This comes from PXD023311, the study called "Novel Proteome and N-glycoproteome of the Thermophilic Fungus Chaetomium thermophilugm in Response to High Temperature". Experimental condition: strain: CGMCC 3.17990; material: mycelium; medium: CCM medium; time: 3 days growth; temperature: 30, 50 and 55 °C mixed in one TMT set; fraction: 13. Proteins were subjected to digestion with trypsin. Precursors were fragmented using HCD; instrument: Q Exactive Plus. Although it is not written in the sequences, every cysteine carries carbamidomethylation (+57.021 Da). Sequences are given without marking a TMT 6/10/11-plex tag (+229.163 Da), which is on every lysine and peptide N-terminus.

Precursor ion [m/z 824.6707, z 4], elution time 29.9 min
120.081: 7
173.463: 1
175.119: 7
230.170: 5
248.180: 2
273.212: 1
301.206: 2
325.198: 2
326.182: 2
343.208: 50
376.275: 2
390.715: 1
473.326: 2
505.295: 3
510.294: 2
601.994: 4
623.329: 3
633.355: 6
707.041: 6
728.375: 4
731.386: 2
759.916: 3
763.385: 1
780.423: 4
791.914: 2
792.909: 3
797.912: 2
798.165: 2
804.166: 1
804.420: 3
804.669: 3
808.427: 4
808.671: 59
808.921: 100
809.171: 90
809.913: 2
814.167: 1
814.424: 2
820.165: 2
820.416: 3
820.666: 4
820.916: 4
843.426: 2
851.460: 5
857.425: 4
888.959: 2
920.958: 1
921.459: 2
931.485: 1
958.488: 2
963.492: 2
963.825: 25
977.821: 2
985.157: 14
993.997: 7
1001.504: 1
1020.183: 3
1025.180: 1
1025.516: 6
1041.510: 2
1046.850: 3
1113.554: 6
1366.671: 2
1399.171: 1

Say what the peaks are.
- 120.08: F immonium
- 175.12: y1
- 230.17: tag ion
- 273.21: a1
- 301.21: b1
- 325.20: y3-H2O
- 326.18: y3-NH3
- 343.21: y3
- 505.30: b3
- 510.29: y7++
- 623.33: y14+++
- 633.36: b4
- 728.38: y17+++
- 759.92: y12-CH4SO++
- 780.42: b5
- 791.91: y12++
- 792.91: b12++
- 808.67: p-CH4SO++++
- 808.92: p-CH4SO++++ isotope
- 809.17: p-CH4SO++++ 2nd isotope
- 820.17: p-H2O++++
- 820.42: p-NH3++++
- 820.67: p-NH3++++ isotope
- 820.92: p-NH3++++ 2nd isotope
- 851.46: b6
- 857.43: b13++
- 985.16: b22+++
- 1113.55: b8

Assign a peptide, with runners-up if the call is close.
{"AGFQFAFDTVDREPM(ox)FATFGKDPAR": "very high"}

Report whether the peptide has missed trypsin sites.
The number of missed sites is 2: after R12 and K21.

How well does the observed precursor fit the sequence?
The mass error is 0.0 ppm, as the calculated m/z is 824.6707.

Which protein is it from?
O-methyltransferase C-terminal domain-containing protein (CTHT_0014040, G0S1L6, Chaetomium thermophilum), residues 272 to 296.